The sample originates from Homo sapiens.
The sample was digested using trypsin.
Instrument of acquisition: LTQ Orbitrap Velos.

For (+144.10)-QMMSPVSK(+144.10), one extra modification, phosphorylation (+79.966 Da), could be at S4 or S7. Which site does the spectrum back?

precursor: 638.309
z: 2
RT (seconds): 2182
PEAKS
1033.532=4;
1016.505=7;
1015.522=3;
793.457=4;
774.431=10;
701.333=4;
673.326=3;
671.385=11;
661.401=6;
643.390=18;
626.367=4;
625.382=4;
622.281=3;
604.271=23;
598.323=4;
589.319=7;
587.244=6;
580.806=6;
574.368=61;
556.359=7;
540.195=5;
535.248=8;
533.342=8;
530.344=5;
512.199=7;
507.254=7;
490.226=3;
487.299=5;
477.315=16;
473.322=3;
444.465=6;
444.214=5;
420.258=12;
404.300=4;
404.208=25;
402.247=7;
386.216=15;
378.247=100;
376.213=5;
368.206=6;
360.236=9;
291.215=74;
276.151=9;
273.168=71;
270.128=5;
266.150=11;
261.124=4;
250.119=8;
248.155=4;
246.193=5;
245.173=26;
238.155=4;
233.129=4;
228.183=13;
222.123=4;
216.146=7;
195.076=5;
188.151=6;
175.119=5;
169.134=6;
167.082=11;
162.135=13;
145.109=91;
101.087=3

The position is S4, as in (+144.10)-QMMS(+79.97)PVSK(+144.10). It is S4, and not S7, that fits y2 at 378.247, y3 at 477.315 and y4 at 574.368.

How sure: near certain
Matched peaks:
145.109 tag ion
245.173 a1
273.168 b1
291.215 y1
360.236 y2-H2O
376.213 a2
378.247 y2
404.208 b2
477.315 y3
507.254 a3
535.248 b3
556.359 y4-H2O
574.368 y4
589.319 precursor-H3PO4^2+
604.271 b4-H3PO4
643.390 y5-H3PO4
774.431 y6-H3PO4